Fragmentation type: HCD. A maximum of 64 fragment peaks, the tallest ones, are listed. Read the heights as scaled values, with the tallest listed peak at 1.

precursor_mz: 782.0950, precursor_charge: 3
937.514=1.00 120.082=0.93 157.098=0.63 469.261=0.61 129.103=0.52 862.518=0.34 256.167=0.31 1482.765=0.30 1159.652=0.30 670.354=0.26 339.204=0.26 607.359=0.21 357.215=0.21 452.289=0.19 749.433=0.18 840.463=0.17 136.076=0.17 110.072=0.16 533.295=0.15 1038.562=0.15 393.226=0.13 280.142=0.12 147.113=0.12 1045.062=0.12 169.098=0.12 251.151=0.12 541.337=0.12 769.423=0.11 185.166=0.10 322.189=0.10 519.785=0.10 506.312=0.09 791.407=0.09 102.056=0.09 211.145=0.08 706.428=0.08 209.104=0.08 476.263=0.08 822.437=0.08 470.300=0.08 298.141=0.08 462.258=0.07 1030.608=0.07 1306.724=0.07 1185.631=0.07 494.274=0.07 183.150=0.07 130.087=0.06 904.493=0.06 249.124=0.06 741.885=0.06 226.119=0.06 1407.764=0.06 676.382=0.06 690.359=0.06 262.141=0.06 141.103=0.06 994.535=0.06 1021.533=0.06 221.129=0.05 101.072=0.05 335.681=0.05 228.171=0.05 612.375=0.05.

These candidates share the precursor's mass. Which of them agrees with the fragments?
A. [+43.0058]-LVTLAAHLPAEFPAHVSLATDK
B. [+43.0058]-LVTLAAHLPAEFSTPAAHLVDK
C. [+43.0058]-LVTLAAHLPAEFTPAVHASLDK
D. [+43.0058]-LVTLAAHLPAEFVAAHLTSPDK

Answer C: [+43.0058]-LVTLAAHLPAEFTPAVHASLDK. The b and y ion matches total 20 for A, 21 for B, 29 for C and 20 for D.

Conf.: 0.99
Assigned peaks:
m/z 102.056: imm(E)
m/z 110.072: imm(H)
m/z 120.082: imm(F)
m/z 129.103: a1+
m/z 130.087: y1-NH3+
m/z 141.103: internal PA-CO
m/z 147.113: y1+
m/z 157.098: b1+
m/z 169.098: internal PA
m/z 183.150: internal LP-CO
m/z 209.104: internal AH
m/z 211.145: internal LP
m/z 221.129: internal FT-CO
m/z 228.171: a2+
m/z 249.124: internal FT
m/z 251.151: internal HL
m/z 256.167: b2+
m/z 262.141: y2+
m/z 280.142: internal AAH
m/z 298.141: internal PAE
m/z 322.189: internal AHL
m/z 335.681: y6++
m/z 339.204: b3-H2O+
m/z 357.215: b3+
m/z 393.226: internal LAAH
m/z 452.289: b4-H2O+
m/z 462.258: y4+
m/z 469.261: y9++
m/z 470.300: b4+
m/z 476.263: internal PAVHA
m/z 519.785: y10++
m/z 533.295: y5+
m/z 541.337: b5+
m/z 612.375: b6+
m/z 670.354: y6+
m/z 741.885: y14++
m/z 749.433: b7+
m/z 769.423: y7+
m/z 840.463: y8+
m/z 862.518: b8+
m/z 937.514: y9+
m/z 994.535: y19++
m/z 1021.533: y10-NH3+
m/z 1030.608: b10+
m/z 1038.562: y10+
m/z 1045.062: y20++
m/z 1159.652: b11+
m/z 1185.631: y11+
m/z 1306.724: b12+
m/z 1407.764: b13+
m/z 1482.765: y14+